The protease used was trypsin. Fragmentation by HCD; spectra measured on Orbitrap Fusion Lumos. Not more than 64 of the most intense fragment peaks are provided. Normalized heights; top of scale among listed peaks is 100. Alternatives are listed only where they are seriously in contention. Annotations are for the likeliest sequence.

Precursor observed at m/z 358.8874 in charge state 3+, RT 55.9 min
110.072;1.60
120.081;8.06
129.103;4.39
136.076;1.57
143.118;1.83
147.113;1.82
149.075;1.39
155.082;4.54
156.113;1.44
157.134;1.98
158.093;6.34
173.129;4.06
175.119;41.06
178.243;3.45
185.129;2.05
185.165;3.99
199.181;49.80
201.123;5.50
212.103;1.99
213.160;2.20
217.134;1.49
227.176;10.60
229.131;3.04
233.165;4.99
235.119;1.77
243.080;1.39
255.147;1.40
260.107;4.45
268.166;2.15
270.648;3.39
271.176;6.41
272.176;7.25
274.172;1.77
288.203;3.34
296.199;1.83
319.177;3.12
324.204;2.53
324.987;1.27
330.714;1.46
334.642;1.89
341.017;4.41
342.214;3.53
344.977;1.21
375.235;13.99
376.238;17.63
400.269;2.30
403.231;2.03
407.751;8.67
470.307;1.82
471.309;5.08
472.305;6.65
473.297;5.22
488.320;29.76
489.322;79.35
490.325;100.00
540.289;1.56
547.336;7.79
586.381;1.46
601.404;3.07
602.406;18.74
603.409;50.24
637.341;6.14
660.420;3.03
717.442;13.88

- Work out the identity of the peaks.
    120.081 imm(F)
  158.093 y1-NH3
  175.119 y1
  233.165 a2
  255.147 y2-NH3
  272.176 y2
  274.172 y4++
  330.714 y5++
  400.269 y3
  407.751 y7++
  547.336 y4
  660.420 y5
  717.442 y6

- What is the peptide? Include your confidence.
  IFPGLFKPR (near certain, 99%)